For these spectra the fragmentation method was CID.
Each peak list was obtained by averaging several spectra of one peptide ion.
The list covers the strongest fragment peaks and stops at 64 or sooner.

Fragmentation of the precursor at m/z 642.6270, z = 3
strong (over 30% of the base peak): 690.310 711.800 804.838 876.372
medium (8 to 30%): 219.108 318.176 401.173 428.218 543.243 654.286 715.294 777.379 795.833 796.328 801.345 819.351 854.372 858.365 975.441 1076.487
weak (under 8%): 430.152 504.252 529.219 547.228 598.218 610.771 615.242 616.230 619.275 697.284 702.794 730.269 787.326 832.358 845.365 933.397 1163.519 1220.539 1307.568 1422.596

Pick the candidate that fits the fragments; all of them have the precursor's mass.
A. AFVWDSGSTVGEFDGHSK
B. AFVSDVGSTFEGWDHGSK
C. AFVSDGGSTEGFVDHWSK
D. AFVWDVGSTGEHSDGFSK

A = AFVWDSGSTVGEFDGHSK.

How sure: near certain, 99%
Assignments:
ion	m/z
y4	428.218
y5	543.243
y6	690.310
y7	819.351
y8	876.372
y9	975.441
y10	1076.487
y11	1163.519
y12	1220.539
y12^2	610.771
y13	1307.568
y13^2	654.286
y14	1422.596
y14^2	711.800
y15^2	804.838
y16^2	854.372
b2	219.108
b3	318.176
b4	504.252
b5	619.275
y7-H2O	801.345
y7-H2O^2	401.173
y8-H2O	858.365
y14-H2O^2	702.794
y15-H2O^2	795.833
y15-NH3^2	796.328
y16-H2O^2	845.365
b8-H2O	832.358
b9-H2O	933.397